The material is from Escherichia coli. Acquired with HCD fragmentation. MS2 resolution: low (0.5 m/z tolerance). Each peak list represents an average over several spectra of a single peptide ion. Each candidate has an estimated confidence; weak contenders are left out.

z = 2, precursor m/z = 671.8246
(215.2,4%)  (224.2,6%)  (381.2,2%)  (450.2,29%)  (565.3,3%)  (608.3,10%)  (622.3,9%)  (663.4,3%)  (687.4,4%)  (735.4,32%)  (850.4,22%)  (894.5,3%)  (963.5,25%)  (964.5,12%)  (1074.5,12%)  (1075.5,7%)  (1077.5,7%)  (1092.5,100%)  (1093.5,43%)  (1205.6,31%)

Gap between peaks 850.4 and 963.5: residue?
The gap amounts to 113.1; the matching residue is leucine or isoleucine (L/I) at residue mass 113.1.

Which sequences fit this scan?
HIEIDLGDSGMR
Probability correct: 99%

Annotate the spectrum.
  1092.5 y_10
  1093.5 y_10 M+1
  735.4 y_7
  1205.6 y_11
  450.2 y_4
  963.5 y_9
  850.4 y_8
  1074.5 y_10-18
  964.5 y_9 M+1
  608.3 b_5
  622.3 y_6
  565.3 y_5

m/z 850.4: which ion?
Identity of m/z 850.4: y_8 - the last 8 residues (DLGDSGMR), charge 1+.